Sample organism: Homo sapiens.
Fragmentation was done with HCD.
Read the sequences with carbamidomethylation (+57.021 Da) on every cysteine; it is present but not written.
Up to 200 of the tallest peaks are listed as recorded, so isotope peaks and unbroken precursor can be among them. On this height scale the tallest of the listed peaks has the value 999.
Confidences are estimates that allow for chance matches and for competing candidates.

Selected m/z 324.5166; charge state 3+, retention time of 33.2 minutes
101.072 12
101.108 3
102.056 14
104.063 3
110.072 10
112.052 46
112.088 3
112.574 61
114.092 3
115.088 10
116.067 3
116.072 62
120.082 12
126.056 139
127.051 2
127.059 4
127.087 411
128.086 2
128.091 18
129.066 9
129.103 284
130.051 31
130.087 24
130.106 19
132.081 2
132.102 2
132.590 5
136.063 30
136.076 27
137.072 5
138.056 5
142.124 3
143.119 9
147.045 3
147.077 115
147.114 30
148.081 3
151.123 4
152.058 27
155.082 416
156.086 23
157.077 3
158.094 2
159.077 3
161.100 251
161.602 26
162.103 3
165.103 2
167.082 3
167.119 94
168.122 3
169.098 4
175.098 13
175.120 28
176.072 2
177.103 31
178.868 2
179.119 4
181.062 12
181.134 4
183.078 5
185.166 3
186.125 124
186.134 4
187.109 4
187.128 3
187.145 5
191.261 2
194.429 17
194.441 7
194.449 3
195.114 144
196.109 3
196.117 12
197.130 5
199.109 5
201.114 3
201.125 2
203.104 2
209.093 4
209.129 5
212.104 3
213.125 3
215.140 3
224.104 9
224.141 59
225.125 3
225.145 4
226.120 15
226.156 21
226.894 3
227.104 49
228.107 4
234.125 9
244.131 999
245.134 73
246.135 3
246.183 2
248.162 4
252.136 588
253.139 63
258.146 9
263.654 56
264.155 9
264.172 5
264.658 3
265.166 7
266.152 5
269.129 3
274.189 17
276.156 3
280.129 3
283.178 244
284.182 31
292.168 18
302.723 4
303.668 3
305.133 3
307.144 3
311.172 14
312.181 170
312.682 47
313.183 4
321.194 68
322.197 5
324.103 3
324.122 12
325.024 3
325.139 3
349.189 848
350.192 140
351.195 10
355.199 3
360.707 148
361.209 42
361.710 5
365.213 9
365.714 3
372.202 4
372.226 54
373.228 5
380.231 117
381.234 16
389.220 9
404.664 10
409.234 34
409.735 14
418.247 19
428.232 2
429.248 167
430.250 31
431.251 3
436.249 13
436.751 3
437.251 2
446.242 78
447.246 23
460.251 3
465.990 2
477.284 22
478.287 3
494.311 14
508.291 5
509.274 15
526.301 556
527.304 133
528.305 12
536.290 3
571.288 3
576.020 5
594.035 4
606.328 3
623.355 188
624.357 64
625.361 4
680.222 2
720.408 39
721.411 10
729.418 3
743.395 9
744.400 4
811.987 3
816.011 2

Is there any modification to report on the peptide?
None.

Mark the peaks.
147.11	y1
372.23	y3
429.25	y4
526.30	y5
263.65	y5++
623.36	y6
312.18	y6++
720.41	y7
360.71	y7++
409.23	y8++
155.08	b2
252.14	b3
349.19	b4
446.24	b5
129.10	y1-H2O
130.09	y1-NH3
226.16	y2-H2O
355.20	y3-NH3
509.27	y5-NH3
606.33	y6-NH3
303.67	y6-NH3++
137.07	b2-H2O
234.13	b3-H2O
428.23	b5-H2O
127.09	a2
224.14	a3
321.19	a4
418.25	a5
167.12	PP-CO internal
195.11	PP internal
226.12	QP internal
292.17	PPP internal
389.22	PPPP internal
101.07	imm(Q)
101.11	imm(K)
128.09	a2 M+1
130.11	y1-H2O M+1
156.09	b2 M+1
168.12	PP-CO internal M+1
196.12	PP internal M+1
225.15	a3 M+1
253.14	b3 M+1
264.16	y5++ M+1
264.66	y5++ M+2
312.68	y6++ M+1
313.18	y6++ M+2
322.20	a4 M+1
350.19	b4 M+1
351.20	b4 M+2
361.21	y7++ M+1
361.71	y7++ M+2
373.23	y3 M+1
409.74	y8++ M+1
430.25	y4 M+1
431.25	y4 M+2
447.25	b5 M+1
527.30	y5 M+1
528.31	y5 M+2
624.36	y6 M+1
625.36	y6 M+2
721.41	y7 M+1

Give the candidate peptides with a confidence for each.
{"GPPPPPGQPK": "secure"}